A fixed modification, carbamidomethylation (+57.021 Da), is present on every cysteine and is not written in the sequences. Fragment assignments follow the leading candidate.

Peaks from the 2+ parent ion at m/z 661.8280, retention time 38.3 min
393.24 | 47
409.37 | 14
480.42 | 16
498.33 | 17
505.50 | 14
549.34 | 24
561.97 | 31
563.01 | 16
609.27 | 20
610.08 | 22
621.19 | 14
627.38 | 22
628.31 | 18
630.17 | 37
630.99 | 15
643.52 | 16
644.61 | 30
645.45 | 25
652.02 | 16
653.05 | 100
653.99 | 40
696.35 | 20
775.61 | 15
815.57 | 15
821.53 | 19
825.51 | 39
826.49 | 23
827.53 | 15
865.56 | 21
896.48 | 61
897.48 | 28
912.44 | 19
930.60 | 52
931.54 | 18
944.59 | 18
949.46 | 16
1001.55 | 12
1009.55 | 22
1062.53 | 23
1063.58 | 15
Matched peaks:
y3 +AM[Oxidation]R 393.24
y5 +GV 549.34
y6 +M[Oxidation] 696.35
y7 +E 825.51
y8 +A 896.48
y9 +L 1009.55
y9 2+ 505.50
y10 2+ +L 561.97
b5 498.33
b6 +E 627.38
b9 +M[Oxidation]GV 930.60
b10 +A 1001.55
b4-H2O 409.37
b5-H2O 480.42
b9-H2O 912.44
precursor-H2O 2+ 653.05
y7 iso1 826.49
y8 iso1 897.48
b9 iso1 931.54
Likeliest peptide: EALLAEM[Oxidation]GVAM[Oxidation]R
Chance of being right: 99%
Next best: none in contention
Modified residues: oxidation on M7 and oxidation on M11; Chemical formula: C54H95N15O19S2; Bond coverage: 8 of 11; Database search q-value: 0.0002; Organism: Mus musculus; Neutral mass: 1321.641 Da; Stretches of unproven order: E1-A2, G8-V9, M11-R12

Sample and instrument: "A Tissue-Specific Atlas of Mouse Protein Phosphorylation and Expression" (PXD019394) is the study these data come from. Taxonomy: Mus musculus. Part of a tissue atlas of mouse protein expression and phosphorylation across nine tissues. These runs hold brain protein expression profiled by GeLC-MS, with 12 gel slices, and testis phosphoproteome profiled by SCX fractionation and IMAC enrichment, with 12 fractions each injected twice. The protease here was trypsin. Spectra were recorded on LTQ Orbitrap using CID fragmentation. Fragment m/z values are accurate only to about 0.5.